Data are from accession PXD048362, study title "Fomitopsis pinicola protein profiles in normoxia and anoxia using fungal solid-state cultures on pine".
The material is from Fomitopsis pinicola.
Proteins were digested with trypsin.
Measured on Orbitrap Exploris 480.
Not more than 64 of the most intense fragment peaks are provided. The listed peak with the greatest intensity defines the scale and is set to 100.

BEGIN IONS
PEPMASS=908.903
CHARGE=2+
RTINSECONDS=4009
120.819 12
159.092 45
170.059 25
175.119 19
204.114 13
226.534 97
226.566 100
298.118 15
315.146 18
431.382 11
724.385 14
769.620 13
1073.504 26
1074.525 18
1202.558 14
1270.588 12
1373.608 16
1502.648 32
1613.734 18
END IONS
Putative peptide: WQEGNEYGEYC(cam)LLR
ID confidence: 0.90
Molecular formula: C80H113N21O26S | Intensity explained: 39% | Bond coverage: 6 of 13 | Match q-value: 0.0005 | Precursor neutral mass: 1815.791 Da | Stretches of unproven order: W1-Q2, G4-N5, Y7-E9, Y10-L13
Fragment matches:
mz,ion
175.119,y1
724.385,y5
1073.504,y8
1202.558,y9
1373.608,y11
1502.648,y12
315.146,b2
298.118,b2-NH3
159.092,Imm-W